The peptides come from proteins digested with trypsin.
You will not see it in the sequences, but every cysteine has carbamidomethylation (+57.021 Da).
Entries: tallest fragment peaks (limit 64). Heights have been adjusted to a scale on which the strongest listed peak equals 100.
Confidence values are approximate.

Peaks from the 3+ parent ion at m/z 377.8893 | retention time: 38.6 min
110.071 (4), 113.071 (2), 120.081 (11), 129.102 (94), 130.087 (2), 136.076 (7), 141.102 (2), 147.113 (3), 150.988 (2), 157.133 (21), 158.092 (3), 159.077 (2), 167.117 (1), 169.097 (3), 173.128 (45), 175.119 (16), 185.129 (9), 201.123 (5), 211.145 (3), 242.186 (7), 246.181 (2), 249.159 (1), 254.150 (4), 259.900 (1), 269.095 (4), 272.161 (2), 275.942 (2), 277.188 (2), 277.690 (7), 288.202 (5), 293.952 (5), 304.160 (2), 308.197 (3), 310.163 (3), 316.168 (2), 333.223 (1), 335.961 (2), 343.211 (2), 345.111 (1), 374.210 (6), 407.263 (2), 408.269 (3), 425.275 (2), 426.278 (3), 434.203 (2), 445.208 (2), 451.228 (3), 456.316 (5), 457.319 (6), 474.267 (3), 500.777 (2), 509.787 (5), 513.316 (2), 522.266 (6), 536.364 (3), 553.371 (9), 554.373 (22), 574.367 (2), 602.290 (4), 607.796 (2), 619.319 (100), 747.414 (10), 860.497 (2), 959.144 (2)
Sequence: IASLKPAFRE - 0.99
Modified residues: none; Elemental formula: C52H86N14O14; Matched intensity: 40%; Bonds covered: 8 of 9; Precursor neutral mass: 1130.646 Da; Termini: one end was not made by the enzyme
Identified fragments: immonium F (120.08), a2 (157.13), b2-H2O (167.12), b2 (185.13), b3-H2O (254.15), b3 (272.16), y2 (304.16), y5++ (310.16), PAF internal (316.17), y6++ (374.21), y3-NH3 (434.20), y3 (451.23), y8++ (474.27), y9-H2O++ (500.78), y9++ (509.79), y4 (522.27), y5-NH3 (602.29), y5 (619.32), y6 (747.41), y7 (860.50)